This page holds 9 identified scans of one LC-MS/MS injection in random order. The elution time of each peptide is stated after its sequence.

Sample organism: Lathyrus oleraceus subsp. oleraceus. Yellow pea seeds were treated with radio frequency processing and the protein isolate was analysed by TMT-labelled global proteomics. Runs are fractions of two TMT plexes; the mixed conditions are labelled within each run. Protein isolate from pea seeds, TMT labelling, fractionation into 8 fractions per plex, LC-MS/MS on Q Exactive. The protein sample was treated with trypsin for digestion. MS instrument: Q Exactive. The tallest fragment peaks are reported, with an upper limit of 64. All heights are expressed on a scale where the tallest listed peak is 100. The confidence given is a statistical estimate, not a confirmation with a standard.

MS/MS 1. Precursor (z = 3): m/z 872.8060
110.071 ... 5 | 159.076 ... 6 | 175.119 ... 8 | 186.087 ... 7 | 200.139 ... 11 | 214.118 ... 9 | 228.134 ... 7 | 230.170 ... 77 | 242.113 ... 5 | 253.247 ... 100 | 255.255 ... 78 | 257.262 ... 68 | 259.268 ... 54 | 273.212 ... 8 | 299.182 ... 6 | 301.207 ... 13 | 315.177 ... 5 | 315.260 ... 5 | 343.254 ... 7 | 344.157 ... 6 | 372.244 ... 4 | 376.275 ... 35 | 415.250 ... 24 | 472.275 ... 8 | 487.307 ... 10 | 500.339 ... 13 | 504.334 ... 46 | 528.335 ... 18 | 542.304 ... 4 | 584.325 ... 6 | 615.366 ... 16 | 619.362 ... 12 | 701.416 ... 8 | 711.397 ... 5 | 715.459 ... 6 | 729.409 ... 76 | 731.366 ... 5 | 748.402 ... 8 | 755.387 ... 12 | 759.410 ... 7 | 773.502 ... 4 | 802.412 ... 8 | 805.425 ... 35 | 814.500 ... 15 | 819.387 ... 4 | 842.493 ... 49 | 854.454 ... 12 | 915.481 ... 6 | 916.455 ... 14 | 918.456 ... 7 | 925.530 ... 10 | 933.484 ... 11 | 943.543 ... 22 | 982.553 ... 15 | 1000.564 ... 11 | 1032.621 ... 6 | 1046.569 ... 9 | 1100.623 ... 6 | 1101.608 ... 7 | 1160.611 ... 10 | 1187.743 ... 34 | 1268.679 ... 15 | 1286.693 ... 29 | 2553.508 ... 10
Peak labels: 159.076 TG internal; 186.087 QG internal; 200.139 NI-CO internal; 214.118 VN internal; 228.134 NI internal; 230.170 whole tag; 273.212 a1; 301.207 b1; 344.157 GTQG internal; 376.275 y1; 415.250 b2; 487.307 y2-NH3; 500.339 a3; 504.334 y2; 528.335 b3; 615.366 b4; 619.362 y3; 701.416 a5; 711.397 b5-H2O; 729.409 b5; 748.402 y4; 805.425 y5; 814.500 a6; 842.493 b6; 915.481 y6-H2O; 916.455 y6-NH3; 925.530 b7-H2O; 933.484 y6; 943.543 b7; 982.553 b8-H2O; 1000.564 b8; 1046.569 y7; 1101.608 b9; 1160.611 y8; 1268.679 b11-H2O; 1286.693 b11
Interpretation: [+229.1629]-ANISNLTGTQGAVNIQGEDQK[+229.1629] (prob. 0.99)
RT (min): 54.1

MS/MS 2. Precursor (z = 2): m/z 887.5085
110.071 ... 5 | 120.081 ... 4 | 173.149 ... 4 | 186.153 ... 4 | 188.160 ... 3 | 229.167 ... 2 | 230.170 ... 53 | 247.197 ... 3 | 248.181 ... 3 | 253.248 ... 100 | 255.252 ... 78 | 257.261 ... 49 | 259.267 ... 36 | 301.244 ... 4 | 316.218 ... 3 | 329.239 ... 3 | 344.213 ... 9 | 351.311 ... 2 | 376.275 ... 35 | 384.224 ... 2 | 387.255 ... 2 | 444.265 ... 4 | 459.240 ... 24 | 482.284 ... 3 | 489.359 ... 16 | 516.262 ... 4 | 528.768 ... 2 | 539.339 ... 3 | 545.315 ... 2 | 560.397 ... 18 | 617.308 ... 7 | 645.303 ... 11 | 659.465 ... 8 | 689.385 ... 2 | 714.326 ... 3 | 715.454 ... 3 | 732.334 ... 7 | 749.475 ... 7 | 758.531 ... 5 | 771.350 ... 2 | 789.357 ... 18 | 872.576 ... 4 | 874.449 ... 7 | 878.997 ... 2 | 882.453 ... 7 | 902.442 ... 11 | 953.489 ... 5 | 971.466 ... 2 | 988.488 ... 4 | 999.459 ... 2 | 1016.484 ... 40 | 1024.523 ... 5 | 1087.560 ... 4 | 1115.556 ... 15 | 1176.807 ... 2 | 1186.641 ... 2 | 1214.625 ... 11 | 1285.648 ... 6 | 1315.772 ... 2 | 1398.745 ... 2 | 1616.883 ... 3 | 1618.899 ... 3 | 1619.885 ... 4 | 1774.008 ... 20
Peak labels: 230.170 whole tag; 316.218 a1; 344.213 b1; 376.275 y1; 384.224 GLNV internal; 459.240 b2; 489.359 y2; 516.262 b3; 560.397 y3; 617.308 a4; 645.303 b4; 659.465 y4; 714.326 b5-H2O; 732.334 b5; 758.531 y5; 771.350 b6-H2O; 789.357 b6; 872.576 y6; 874.449 a7; 878.997 precursor-NH3++; 902.442 b7; 988.488 a8; 999.459 b8-NH3; 1016.484 b8; 1087.560 a9; 1115.556 b9; 1214.625 b10; 1285.648 b11; 1315.772 y11; 1398.745 b12; 1774.008 precursor
Interpretation: [+229.1629]-NDGESGLNVVAIK[+229.1629] (prob. 0.99)
RT (min): 54.8

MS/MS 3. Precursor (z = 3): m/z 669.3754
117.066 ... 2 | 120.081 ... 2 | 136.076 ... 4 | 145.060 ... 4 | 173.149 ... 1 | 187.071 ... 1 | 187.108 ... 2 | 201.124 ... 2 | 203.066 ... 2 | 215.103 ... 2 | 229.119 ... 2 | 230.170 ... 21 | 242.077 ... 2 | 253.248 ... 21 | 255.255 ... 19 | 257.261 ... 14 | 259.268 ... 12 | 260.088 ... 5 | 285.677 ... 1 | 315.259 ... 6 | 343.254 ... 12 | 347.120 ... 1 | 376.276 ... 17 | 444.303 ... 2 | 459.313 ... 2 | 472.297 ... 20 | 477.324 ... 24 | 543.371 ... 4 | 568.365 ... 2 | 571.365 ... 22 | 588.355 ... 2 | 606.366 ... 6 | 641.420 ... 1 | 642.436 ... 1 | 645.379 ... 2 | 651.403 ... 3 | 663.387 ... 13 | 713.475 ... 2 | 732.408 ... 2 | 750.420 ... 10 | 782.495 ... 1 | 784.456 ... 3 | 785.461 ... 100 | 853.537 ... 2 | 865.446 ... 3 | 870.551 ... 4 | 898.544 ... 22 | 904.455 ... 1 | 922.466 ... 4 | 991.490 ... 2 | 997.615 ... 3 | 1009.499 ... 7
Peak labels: 117.066 SG-CO internal; 145.060 SG internal; 187.071 GE internal; 187.108 VS internal; 201.124 EV-CO internal; 203.066 DS internal; 215.103 VD internal; 229.119 EV internal; 230.170 whole tag; 242.077 SGD-H2O internal; 260.088 SGD internal; 315.259 a1; 343.254 b1; 347.120 SGDS internal; 376.276 y1; 444.303 a2; 459.313 y2-H2O; 472.297 b2; 477.324 y2; 543.371 a3; 571.365 b3; 588.355 y3-H2O; 606.366 y3; 645.379 y4-H2O; 663.387 y4; 732.408 y5-H2O; 750.420 y5; 785.461 b5; 865.446 y6; 870.551 a6; 898.544 b6; 904.455 y7-H2O; 922.466 y7; 991.490 y8-H2O; 997.615 b7; 1009.499 y8
Interpretation: [+229.1629]-IEVVDLVSGDSGETK[+229.1629] (prob. 0.99)
RT (min): 67.8

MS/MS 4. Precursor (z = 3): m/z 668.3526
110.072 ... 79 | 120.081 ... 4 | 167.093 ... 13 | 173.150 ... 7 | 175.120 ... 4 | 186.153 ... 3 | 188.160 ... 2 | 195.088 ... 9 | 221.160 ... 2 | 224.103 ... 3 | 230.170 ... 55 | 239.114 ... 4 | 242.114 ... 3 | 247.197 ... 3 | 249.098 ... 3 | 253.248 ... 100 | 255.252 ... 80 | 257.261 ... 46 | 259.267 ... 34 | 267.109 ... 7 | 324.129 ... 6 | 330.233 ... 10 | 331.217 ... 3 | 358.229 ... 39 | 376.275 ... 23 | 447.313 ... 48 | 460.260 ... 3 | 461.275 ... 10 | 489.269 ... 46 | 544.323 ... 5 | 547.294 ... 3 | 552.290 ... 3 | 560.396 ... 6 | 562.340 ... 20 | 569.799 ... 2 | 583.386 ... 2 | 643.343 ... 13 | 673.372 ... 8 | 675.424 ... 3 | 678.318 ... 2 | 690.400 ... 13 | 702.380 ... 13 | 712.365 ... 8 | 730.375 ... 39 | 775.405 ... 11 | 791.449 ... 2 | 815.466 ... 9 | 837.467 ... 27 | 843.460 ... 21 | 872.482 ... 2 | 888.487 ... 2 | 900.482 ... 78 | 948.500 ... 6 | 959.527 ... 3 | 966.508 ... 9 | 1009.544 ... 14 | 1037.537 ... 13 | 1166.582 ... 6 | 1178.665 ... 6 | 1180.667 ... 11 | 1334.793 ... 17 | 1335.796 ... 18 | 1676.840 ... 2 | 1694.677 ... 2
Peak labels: 110.072 imm H; 120.081 imm F; 167.093 GH-CO internal; 195.088 GH internal; 224.103 PGS-H2O internal; 230.170 whole tag; 239.114 HE-CO internal; 242.114 PGS internal; 249.098 HE-H2O internal; 267.109 HE internal; 324.129 GHE internal; 330.233 a1; 358.229 b1; 376.275 y1; 447.313 y2; 461.275 a2; 489.269 b2; 552.290 y7++; 562.340 y3; 643.343 b4; 673.372 y4-NH3; 690.400 y4; 702.380 a5; 712.365 b5-H2O; 730.375 b5; 815.466 a6; 837.467 y5; 843.460 b6; 872.482 a7; 900.482 b7; 948.500 y6-H2O; 966.508 y6; 1009.544 a8; 1037.537 b8; 1166.582 b9
Interpretation: [+229.1629]-QMPGSLGHEFQDAK[+229.1629] (prob. 0.99)
RT (min): 45.5

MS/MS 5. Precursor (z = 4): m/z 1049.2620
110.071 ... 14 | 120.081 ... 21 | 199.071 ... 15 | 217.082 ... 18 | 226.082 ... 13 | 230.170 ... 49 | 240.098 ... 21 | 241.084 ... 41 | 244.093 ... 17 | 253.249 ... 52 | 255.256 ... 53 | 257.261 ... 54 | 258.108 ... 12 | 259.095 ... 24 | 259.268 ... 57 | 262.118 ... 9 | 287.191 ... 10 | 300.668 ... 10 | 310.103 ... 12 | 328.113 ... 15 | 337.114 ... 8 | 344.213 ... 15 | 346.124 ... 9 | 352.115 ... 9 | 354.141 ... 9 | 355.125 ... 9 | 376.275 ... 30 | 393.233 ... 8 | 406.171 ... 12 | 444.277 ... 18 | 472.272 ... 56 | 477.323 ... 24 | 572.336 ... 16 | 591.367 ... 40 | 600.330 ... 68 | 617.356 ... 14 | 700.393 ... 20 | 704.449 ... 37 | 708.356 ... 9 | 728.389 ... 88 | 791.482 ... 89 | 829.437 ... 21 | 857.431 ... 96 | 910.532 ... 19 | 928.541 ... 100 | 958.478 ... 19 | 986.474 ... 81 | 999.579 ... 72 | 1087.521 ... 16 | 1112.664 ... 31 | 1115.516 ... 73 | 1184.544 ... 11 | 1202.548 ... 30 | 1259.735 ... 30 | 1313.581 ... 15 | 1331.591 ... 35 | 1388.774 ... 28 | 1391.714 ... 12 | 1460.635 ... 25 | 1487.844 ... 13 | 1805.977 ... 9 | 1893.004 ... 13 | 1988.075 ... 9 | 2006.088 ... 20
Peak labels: 110.071 imm H; 120.081 imm F; 199.071 ES-H2O internal; 217.082 ES internal; 226.082 NE-H2O internal; 230.170 whole tag; 240.098 QE-H2O internal; 241.084 EE-H2O internal; 244.093 NE internal; 258.108 QE internal; 259.095 EE internal; 262.118 FN internal; 287.191 b1; 328.113 EES-H2O internal; 344.213 b2; 346.124 EES internal; 376.275 y1; 406.171 SGFN internal; 444.277 a3; 472.272 b3; 477.323 y2; 572.336 a4; 591.367 y3; 600.330 b4; 700.393 a5; 704.449 y4; 728.389 b5; 791.482 y5; 829.437 a6; 857.431 b6; 910.532 y6-H2O; 928.541 y6; 958.478 a7; 986.474 b7; 999.579 y7; 1087.521 a8; 1112.664 y8; 1115.516 b8; 1184.544 b9-H2O; 1202.548 b9; 1259.735 y9; 1313.581 b10-H2O; 1331.591 b10; 1388.774 y10; 1460.635 b11; 1487.844 y11; 1805.977 y14; 1893.004 y15; 1988.075 y16-H2O; 2006.088 y16
Interpretation: [+229.1629]-GGQQQEEESEEQNEGNSVLSGFNVEFLAHSLNTK[+229.1629] (prob. 0.99)
RT (min): 74.1

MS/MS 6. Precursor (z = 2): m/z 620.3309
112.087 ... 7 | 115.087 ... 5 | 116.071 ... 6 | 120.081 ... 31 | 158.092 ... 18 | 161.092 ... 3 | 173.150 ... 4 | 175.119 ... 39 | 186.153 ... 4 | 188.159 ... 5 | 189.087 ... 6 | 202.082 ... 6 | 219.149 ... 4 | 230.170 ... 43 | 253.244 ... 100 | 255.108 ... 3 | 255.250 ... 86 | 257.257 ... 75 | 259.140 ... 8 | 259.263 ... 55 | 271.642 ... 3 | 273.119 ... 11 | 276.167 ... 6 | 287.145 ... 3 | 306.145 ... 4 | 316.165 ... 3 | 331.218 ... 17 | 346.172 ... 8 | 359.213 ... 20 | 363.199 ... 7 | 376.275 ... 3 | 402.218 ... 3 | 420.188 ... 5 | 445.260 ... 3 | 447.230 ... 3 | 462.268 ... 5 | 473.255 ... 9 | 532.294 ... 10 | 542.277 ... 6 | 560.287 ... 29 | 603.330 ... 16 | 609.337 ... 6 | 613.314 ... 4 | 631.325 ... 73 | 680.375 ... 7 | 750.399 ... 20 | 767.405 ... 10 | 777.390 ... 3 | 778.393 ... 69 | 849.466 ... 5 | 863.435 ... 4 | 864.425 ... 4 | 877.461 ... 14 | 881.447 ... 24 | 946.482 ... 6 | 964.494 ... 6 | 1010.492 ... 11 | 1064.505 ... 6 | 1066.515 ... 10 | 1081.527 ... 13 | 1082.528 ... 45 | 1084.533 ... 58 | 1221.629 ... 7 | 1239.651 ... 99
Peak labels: 112.087 imm R-NH3; 120.081 imm F; 158.092 y1-NH3; 175.119 y1; 230.170 whole tag; 255.108 NSA-H2O internal; 259.140 y2-NH3; 273.119 NSA internal; 276.167 y2; 306.145 SAF internal; 331.218 a1; 346.172 y3-NH3; 359.213 b1; 363.199 y3; 420.188 NSAF internal; 445.260 a2; 462.268 y4; 473.255 b2; 532.294 a3; 542.277 b3-H2O; 560.287 b3; 603.330 a4; 609.337 y5; 613.314 b4-H2O; 631.325 b4; 680.375 y6; 750.399 a5; 767.405 y7; 778.393 b5; 849.466 a6; 863.435 y8-H2O; 864.425 y8-NH3; 877.461 b6; 881.447 y8; 946.482 b7-H2O; 964.494 b7; 1239.651 precursor
Interpretation: [+229.1629]-ENSAFVSTR (prob. 0.99)
RT (min): 29.4

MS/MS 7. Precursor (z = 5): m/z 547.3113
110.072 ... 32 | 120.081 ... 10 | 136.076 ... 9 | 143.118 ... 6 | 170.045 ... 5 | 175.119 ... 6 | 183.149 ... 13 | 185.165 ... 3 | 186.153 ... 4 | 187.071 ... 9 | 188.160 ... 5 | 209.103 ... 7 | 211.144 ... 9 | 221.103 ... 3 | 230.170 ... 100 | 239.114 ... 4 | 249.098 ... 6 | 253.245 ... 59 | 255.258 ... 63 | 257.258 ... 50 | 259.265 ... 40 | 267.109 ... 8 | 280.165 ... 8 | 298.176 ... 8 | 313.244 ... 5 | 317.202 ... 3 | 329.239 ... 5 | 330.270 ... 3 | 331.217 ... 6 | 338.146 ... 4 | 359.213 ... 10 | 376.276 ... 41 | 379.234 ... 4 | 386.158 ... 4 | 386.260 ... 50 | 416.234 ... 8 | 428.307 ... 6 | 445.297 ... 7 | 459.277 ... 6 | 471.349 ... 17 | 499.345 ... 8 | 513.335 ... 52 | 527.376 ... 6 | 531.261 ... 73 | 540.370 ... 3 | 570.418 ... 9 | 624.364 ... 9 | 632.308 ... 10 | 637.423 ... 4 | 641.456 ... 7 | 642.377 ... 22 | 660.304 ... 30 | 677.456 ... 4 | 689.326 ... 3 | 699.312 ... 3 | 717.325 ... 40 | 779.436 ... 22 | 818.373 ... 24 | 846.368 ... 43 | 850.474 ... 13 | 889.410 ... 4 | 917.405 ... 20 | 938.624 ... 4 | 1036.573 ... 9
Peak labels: 110.072 imm H; 183.149 PL-CO internal; 187.071 EG internal; 209.103 AH internal; 211.144 PL internal; 230.170 whole tag; 239.114 HE-CO internal; 249.098 HE-H2O internal; 267.109 HE internal; 280.165 PLS-H2O internal; 298.176 PLS internal; 331.217 a1; 338.146 AHE internal; 359.213 b1; 376.276 y1; 416.234 b2; 471.349 IK[+229.1629] internal; 513.335 y2; 531.261 b3; 570.418 VIK[+229.1629] internal; 624.364 y3-H2O; 632.308 a4; 641.456 AVIK[+229.1629] internal; 642.377 y3; 660.304 b4; 689.326 a5; 699.312 b5-H2O; 717.325 b5; 779.436 y4; 818.373 a6; 846.368 b6; 850.474 y5; 889.410 a7; 917.405 b7; 1036.573 y7
Interpretation: [+229.1629]-EGDEGEAVIK[+229.1629]PLSVAHEHK[+229.1629] (prob. 0.99)
RT (min): 43.8

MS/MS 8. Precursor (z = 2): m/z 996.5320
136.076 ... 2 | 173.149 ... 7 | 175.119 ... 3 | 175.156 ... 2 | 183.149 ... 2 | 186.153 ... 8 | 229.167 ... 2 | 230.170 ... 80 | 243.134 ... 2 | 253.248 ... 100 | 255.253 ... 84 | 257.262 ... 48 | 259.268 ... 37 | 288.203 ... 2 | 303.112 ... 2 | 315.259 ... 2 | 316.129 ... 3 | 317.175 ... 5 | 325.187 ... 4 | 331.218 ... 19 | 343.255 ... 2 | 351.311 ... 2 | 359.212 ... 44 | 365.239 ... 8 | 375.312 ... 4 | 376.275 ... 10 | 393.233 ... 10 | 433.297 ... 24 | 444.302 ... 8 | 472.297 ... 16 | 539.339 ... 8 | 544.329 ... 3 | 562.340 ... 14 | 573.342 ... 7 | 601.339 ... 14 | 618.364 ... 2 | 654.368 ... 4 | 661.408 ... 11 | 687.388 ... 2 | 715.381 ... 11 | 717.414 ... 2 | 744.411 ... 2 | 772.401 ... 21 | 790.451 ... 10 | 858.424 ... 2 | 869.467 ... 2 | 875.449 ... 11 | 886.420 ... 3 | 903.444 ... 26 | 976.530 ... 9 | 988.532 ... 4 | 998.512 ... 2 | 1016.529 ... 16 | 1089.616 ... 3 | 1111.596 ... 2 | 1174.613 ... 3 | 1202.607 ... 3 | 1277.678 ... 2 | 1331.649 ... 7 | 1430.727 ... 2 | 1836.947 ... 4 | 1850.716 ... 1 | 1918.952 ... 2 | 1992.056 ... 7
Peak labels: 230.170 whole tag; 303.112 NGM internal; 331.218 a1; 359.212 b1; 376.275 y1; 433.297 y2; 444.302 a2; 472.297 b2; 544.329 y3-H2O; 562.340 y3; 573.342 a3; 601.339 b3; 661.408 y4; 687.388 a4; 715.381 b4; 744.411 a5; 772.401 b5; 790.451 y5; 875.449 a6; 886.420 b6-NH3; 903.444 b6; 976.530 y6; 988.532 a7; 998.512 b7-H2O; 1016.529 b7; 1089.616 y7; 1174.613 a8; 1202.607 b8; 1277.678 y9; 1331.649 b9; 1430.727 b10; 1992.056 precursor
Interpretation: [+229.1629]-EIENGMLWEVEGK[+229.1629] (prob. 0.99)
RT (min): 66.8

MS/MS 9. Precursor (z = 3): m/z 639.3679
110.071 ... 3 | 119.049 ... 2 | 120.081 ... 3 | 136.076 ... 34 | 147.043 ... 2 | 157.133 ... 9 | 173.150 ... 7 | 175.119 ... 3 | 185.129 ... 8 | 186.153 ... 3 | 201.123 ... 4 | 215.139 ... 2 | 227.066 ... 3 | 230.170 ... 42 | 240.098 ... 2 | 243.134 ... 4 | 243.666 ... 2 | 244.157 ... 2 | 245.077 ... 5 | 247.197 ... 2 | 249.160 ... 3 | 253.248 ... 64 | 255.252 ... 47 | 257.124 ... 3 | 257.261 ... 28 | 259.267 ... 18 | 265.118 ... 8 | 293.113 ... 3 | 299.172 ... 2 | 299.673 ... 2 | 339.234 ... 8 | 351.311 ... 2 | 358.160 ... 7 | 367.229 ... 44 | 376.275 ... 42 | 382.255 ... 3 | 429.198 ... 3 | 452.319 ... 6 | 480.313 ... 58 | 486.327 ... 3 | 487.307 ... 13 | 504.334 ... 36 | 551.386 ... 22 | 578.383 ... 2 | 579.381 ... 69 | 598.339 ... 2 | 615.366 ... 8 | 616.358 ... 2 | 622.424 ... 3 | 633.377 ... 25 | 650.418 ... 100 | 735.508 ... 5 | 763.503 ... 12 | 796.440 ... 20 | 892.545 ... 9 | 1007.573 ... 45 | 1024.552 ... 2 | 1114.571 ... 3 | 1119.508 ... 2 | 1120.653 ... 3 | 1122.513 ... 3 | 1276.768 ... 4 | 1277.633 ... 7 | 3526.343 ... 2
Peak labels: 110.071 imm H; 136.076 imm Y; 157.133 AL-CO internal; 185.129 AL internal; 215.139 LE-CO internal; 227.066 ED-H2O internal; 230.170 whole tag; 243.134 LE internal; 244.157 y2-NH3++; 245.077 ED internal; 265.118 YE-CO internal; 293.113 YE internal; 339.234 a1; 358.160 LED internal; 367.229 b1; 376.275 y1; 382.255 b5++; 429.198 ALED internal; 452.319 a2; 480.313 b2; 486.327 y2-H2O; 487.307 y2-NH3; 504.334 y2; 551.386 a3; 579.381 b3; 615.366 y3-H2O; 622.424 a4; 633.377 y3; 650.418 b4; 735.508 a5; 763.503 b5; 796.440 y4; 892.545 b6; 1007.573 b7; 1024.552 y6; 1120.653 b8
Interpretation: [+229.1629]-HLVALEDIYEQK[+229.1629] (prob. 0.99)
RT (min): 56.3